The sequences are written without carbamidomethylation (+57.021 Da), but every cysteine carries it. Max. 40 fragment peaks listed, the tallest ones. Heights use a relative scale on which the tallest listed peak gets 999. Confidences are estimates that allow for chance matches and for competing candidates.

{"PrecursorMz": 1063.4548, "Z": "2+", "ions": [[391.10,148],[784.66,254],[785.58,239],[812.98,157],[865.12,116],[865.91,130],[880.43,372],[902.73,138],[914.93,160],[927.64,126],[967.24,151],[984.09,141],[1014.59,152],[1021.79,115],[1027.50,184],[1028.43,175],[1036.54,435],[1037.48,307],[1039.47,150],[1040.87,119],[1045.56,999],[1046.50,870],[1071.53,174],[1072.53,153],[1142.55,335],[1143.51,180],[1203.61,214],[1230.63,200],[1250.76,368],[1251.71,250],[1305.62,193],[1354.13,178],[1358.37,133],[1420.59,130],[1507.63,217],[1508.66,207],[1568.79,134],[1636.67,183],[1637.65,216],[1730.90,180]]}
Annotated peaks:
y8 1014.59
y9 1071.53
y10 1142.55
y11 1305.62
y12 1420.59
y13 1507.63
y14 1636.67
b3 391.10
a9 1027.50
y10 isotope 1143.51
y13 isotope 1508.66
y14 isotope 1637.65
Top hit: NM(diox)LVESDYAGDDYDLFAR (prob. 0.85)
Chemical formula: C91H132N22O35S | Theoretical neutral mass: 2124.8946 Da | Bonds covered: 8 of 17 | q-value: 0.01 | Neutral mass: 2124.895 Da | Residues whose order the peaks leave open: N1-L3, D11-R18

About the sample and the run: The material is from Chlamydomonas reinhardtii. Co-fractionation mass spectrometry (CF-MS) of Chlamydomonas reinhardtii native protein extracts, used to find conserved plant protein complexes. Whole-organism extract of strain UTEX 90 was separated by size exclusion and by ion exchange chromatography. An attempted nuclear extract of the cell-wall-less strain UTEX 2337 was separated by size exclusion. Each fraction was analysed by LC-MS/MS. Sample details: run type: fraction series; strain: UTEX 2337 (cell wall-less); material: whole cells; extract: nuclear extract (CelLytic PN kit); method: size exclusion fractionation (BioSep-SEC-s4000), Orbitrap Fusion; fraction: 14. Proteolysis was carried out with trypsin. Low-resolution MS/MS; allow 0.5 m/z on fragment masses.